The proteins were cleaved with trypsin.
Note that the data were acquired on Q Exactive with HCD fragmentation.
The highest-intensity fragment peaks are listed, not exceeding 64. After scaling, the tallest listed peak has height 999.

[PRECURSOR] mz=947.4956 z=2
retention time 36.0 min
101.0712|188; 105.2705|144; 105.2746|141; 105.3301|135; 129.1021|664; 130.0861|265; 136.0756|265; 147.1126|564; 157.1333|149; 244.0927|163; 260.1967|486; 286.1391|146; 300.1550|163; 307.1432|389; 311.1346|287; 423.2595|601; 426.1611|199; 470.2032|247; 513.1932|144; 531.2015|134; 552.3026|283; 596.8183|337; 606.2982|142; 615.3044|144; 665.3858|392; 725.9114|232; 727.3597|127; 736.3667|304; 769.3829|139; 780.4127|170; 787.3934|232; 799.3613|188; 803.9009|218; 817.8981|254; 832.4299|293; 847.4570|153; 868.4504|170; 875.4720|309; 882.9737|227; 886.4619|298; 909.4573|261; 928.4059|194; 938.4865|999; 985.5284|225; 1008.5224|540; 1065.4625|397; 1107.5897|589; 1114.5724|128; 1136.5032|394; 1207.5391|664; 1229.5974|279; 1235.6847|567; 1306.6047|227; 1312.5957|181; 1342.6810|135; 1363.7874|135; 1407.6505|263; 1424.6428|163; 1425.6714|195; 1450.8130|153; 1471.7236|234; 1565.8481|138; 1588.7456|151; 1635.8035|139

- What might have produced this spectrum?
  EAQDSKKVVEDIEYLK
Confidence: 99%
Other possibilities: none

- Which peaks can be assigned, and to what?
  precursor-H2O++ 938.49
y1-H2O 129.10
y3 423.26
y9 1107.59
y10 1235.68
y1 147.11
y8 1008.52
y2 260.20
y5 665.39
b13++ 736.37
b8 886.46
b3-H2O 311.13
y4 552.30
b11 1229.60
Imm-Y 136.08
y1-NH3 130.09
y7 909.46
b14++ 817.90
b13 1471.72
b7 787.39
y12++ 725.91
y15++ 882.97
b9 985.53
b4-H2O 426.16
Imm-Q 101.07
b8-H2O 868.45
y6 780.41
int. QD 244.09
y12 1450.81
y14++ 847.46
b11++ 615.30
b5-H2O 513.19
b11-H2O++ 606.30
b7-H2O 769.38
y13 1565.85
b12 1342.68
y11 1363.79
b5 531.20
b10 1114.57
b13-H2O++ 727.36
Likely also present: ALDSTTVAAHESEIYC[Carbamidomethyl]K [z=2] - b3 300.16, y2 307.14, y3 470.20, y6 799.36, y7 928.41, y8 1065.46, y9 1136.50, y10 1207.54, y11 1306.60, b13 1312.60, y12 1407.65, b15 1588.75